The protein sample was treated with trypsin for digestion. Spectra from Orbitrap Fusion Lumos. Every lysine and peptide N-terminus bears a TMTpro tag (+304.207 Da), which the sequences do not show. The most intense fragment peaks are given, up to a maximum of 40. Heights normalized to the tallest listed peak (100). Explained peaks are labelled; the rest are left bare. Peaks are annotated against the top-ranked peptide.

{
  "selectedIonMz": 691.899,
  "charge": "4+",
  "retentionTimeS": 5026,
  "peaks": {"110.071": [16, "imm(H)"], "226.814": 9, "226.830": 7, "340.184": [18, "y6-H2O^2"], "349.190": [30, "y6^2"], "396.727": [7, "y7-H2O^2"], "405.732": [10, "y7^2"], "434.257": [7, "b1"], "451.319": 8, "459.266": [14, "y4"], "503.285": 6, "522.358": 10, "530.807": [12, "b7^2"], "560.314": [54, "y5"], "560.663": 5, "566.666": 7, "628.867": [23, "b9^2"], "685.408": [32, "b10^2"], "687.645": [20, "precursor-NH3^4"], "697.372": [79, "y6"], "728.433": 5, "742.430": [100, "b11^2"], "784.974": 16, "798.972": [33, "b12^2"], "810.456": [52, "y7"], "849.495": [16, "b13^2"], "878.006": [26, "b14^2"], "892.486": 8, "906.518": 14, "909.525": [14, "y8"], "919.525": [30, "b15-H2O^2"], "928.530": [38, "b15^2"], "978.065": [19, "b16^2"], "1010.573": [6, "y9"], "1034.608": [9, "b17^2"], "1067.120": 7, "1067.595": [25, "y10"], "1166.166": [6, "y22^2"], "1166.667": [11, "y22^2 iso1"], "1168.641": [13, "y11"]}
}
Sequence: EAQSALRPVINLTGTVLHTNLGR
P(correct): 99%
Alternatives: none
Mods: only the fixed ones
Intensity explained: 88%
Backbone bonds with an ion: 13 of 22
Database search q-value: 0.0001